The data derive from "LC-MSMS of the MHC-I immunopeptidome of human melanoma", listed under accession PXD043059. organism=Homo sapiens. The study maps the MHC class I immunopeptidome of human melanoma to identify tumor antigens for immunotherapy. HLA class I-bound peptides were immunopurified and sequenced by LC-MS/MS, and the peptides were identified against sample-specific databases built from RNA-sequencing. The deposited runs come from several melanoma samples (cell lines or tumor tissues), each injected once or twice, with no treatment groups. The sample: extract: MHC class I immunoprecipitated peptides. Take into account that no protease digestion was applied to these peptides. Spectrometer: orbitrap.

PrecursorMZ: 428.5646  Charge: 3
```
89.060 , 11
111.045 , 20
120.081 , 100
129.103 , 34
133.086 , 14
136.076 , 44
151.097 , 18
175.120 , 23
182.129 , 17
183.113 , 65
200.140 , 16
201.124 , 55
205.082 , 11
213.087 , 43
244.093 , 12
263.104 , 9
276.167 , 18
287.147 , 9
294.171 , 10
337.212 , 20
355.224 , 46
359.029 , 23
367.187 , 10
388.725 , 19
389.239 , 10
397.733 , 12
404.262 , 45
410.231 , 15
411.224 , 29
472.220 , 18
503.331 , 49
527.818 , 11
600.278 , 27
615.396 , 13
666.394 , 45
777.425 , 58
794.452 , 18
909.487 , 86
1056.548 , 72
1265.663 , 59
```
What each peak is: 120.081 [imm. F], 136.076 [imm. Y], 175.120 [y_1+], 200.140 [a_2+], 244.093 [int(DQ)], 263.104 [int(FD)], 276.167 [y_2+], 388.725 [y_6-H2O++], 397.733 [y_6++], 404.262 [y_3+], 472.220 [b_4-H2O+], 503.331 [y_4+], 600.278 [b_5-H2O+], 666.394 [y_5+], 777.425 [y_6-NH3+], 794.452 [y_6+], 909.487 [y_7+], 1056.548 [y_8+]
Top hit: QVFDQYVKTR (very strong, 99%)
PTMs: none; Error: +3.9 ppm; Share of listed intensity explained: 55%; Backbone bonds with an ion: 8 of 9; Residues the ladder does not order: Q1-V2